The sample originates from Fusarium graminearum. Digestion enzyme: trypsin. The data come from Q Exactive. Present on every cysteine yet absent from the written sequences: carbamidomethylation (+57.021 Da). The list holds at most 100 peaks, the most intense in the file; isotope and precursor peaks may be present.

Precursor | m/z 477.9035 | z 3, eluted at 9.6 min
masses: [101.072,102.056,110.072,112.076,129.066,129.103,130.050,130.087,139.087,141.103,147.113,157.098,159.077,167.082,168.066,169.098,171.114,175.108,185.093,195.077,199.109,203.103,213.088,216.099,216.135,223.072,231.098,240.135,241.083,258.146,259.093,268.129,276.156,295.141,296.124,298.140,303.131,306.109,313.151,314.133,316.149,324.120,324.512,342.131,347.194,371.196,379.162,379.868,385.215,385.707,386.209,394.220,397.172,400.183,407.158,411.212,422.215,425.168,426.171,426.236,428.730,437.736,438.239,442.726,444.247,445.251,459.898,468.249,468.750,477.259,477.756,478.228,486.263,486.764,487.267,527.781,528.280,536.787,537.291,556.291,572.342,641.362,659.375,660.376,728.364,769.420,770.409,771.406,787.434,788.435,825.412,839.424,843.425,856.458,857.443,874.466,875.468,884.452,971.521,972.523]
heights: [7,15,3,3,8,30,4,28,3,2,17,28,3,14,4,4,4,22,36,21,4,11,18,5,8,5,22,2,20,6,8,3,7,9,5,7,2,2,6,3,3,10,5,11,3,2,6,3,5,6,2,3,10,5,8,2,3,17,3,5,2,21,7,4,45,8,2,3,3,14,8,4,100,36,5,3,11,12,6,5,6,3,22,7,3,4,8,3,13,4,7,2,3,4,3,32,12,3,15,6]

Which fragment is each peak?
101.072 is imm Q; 102.056 is a(1); 129.103 is y(1)-H2O; 130.087 is y(1)-NH3; 141.103 is internal-PA-CO; 147.113 is y(1); 157.098 is internal-PS-CO; 167.082 is internal-PS-H2O; 169.098 is internal-PA; 171.114 is internal-TP-CO; 175.108 is internal-TT-CO; 185.093 is internal-PS; 199.109 is internal-TP; 203.103 is internal-TT; 216.099 is internal-SQ; 216.135 is internal-SK; 231.098 is a(2); 241.083 is b(2)-H2O; 258.146 is y(2)-H2O; 259.093 is b(2); 276.156 is y(2); 295.141 is internal-PSQ-H2O; 298.140 is internal-PAE; 303.131 is internal-SQS; 313.151 is internal-PSQ; 342.131 is b(3)-H2O; 347.194 is y(3); 385.215 is y(7)-H2O++; 385.707 is y(7)-NH3++; 386.209 is y(7)-NH3++ M+1; 394.220 is y(7)++; 400.183 is internal-PSQS; 426.236 is y(4)-H2O; 428.730 is y(8)-H2O++; 437.736 is y(8)++; 438.239 is y(8)++ M+1; 444.247 is y(4); 445.251 is y(4) M+1; 486.263 is y(9)++; 486.764 is y(9)++ M+1; 487.267 is y(9)++ M+2; 527.781 is y(10)-H2O++; 528.280 is internal-PSQSK; 536.787 is y(10)++; 537.291 is y(10)++ M+1; 572.342 is y(5); 641.362 is y(6)-H2O; 659.375 is y(6); 660.376 is y(6) M+1; 769.420 is y(7)-H2O; 770.409 is y(7)-NH3; 771.406 is y(7)-NH3 M+1; 787.434 is y(7); 788.435 is y(7) M+1; 856.458 is y(8)-H2O; 857.443 is y(8)-NH3; 874.466 is y(8); 875.468 is y(8) M+1; 971.521 is y(9); 972.523 is y(9) M+1

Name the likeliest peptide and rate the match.
EETTPSQSKPAEK
Assignment confidence: 99%